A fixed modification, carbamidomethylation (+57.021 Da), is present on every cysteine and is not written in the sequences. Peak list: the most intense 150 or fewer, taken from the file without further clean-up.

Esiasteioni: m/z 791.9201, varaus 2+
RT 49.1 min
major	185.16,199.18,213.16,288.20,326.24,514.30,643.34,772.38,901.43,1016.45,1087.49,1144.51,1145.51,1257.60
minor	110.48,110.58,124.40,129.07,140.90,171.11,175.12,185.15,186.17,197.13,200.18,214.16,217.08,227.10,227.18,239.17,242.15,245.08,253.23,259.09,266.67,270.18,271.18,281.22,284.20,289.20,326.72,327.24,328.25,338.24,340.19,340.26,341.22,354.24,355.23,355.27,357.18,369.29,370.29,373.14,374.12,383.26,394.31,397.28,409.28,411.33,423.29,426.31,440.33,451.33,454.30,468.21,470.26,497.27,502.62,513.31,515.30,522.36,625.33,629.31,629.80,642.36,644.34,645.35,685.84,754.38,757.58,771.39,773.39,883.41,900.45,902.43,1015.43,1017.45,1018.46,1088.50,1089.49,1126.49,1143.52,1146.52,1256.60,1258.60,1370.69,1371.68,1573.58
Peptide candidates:
- LVLLGADEEEPQ(+0.98)LR (firm, 99%)
Modifications: deamidation on Q12; Monoisotopic mass: 1581.8250 Da; Precursor mass error: +0.4 ppm; Explained intensity: 88%; Neutral mass: 1581.826 Da; Order taken from the database: L1-V2, P11-Q12
Ion assignments: 129.07 (int(GA)), 171.11 (int(LG)), 175.12 (y1), 185.16 (a2), 186.17 (a2 13C), 199.18 (int(LL-CO)), 200.18 (int(LL-CO) 13C), 213.16 (b2), 214.16 (b2 13C), 217.08 (int(DE-CO)), 227.10 (int(EP)), 227.18 (int(LL)), 242.15 (int(LGA)), 245.08 (int(DE)), 259.09 (int(EE)), 271.18 (y2-NH3), 284.20 (int(LLG)), 288.20 (y2), 289.20 (y2 13C), 326.24 (b3), 327.24 (b3 13C), 328.25 (b3 13C2), 340.19 (int(PQ(+0.98)L)), 355.23 (int(LLGA)), 357.18 (int(LGAD)), 373.14 (int(GADE)), 374.12 (int(DEE)), 383.26 (int(VLLG)), 497.27 (y4-NH3), 514.30 (y4), 515.30 (y4 13C), 625.33 (y5-H2O), 629.31 (y11²⁺), 629.80 (y11²⁺ 13C), 643.34 (y5), 644.34 (y5 13C), 645.35 (y5 13C2), 685.84 (y12²⁺), 754.38 (y6-H2O), 772.38 (y6), 773.39 (y6 13C), 901.43 (y7), 902.43 (y7 13C), 1016.45 (y8), 1017.45 (y8 13C), 1018.46 (y8 13C2), 1087.49 (y9), 1126.49 (y10-H2O), 1144.51 (y10), 1145.51 (y10 13C), 1146.52 (y10 13C2), 1257.60 (y11), 1258.60 (y11 13C), 1370.69 (y12)

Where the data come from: The biological material was derived from Homo sapiens. The peptides result from digestion with trypsin. Precursor fragmentation: HCD.